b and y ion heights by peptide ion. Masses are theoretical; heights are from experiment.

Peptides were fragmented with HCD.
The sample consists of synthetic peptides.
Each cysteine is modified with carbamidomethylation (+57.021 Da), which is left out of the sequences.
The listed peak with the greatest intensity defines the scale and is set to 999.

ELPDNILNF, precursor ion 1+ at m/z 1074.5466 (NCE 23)
243.134 5 b2
280.129 8 y2
340.187 4 b3
393.213 15 y3
506.297 16 y4
569.257 82 b5
620.340 28 y5
682.341 549 b6
735.367 3 y6
795.425 383 b7
832.420 999 y7
909.468 172 b8
945.504 10 y8

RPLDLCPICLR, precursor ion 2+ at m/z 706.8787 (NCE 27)
175.119 257 y1
254.161 27 b2
288.203 43 y2
367.245 50 b3
482.272 999 b4
483.266 198 b8++
563.281 29 b9++
595.356 62 b5
628.828 52 y10++
658.370 68 y5
755.387 157 b6
818.401 59 y6
931.485 911 y7
965.524 137 b8
1046.512 85 y8
1125.554 86 b9
1159.596 25 y9
1238.638 123 b10
1256.649 311 y10

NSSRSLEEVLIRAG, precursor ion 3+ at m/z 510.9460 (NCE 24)
202.082 92 b2
265.176 174 y5++
303.178 173 y3
314.711 121 y6++
387.691 68 b7++
416.262 769 y4
452.212 371 b8++
501.746 162 b9++
529.346 999 y5
558.288 35 b10++
621.862 48 y11++
628.414 326 y6
645.331 86 b6
665.378 379 y12++
692.881 52 b12++
708.894 219 y13++
757.457 182 y7
774.374 171 b7
903.417 436 b8
1002.485 185 b9

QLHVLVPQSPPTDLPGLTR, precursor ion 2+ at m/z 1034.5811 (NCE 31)
175.119 63 y1
242.150 20 b2
379.209 290 b3
446.272 14 y4
478.277 220 b4
543.325 76 y5
591.361 289 b5
656.409 393 y6
690.430 273 b6
1066.589 162 y10
1153.621 34 y11
1378.733 999 y13
1477.801 161 y14
1590.885 163 y15
1689.953 35 y16

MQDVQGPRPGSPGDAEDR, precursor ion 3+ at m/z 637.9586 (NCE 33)
175.119 331 y1
260.106 144 b2
290.146 122 y2
375.133 158 b3
490.226 218 y4
627.297 120 y12++
655.808 447 y13++
711.825 63 b14++
719.837 375 y14++
759.327 49 y7
769.371 939 y15++
826.885 999 y16++
869.378 52 b17++
890.914 184 y17++
1000.433 108 y10

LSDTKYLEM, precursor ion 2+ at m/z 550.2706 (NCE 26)
150.058 763 y1
201.123 599 b2
279.101 146 y2
316.150 66 b3
392.185 12 y3
411.224 21 b7++
417.198 79 b4
475.745 125 b8++
545.293 65 b5
555.248 33 y4
683.343 132 y5
708.356 253 b6
784.391 280 y6
821.440 417 b7
899.418 999 y7
950.483 691 b8
986.450 945 y8

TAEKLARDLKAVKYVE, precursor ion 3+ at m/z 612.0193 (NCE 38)
148.060 999 y1
173.092 859 b2
247.129 362 y2
302.135 134 b3
385.730 86 b7++
418.747 59 y7++
443.243 71 b8++
475.289 158 y8++
538.287 197 y4
543.314 102 b5
563.833 174 b10++
599.351 376 b11++
646.372 89 y11++
648.885 199 b12++
702.914 140 y12++
712.933 226 b13++
766.962 95 y13++
831.483 145 y14++
885.479 269 b8
1126.658 71 b10
1197.695 60 b11

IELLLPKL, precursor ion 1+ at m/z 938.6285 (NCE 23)
260.197 23 y2
356.218 130 b3
357.250 999 y3
469.302 486 b4
470.334 149 y4
582.386 443 b5
583.418 55 y5
696.502 124 y6
807.534 38 b7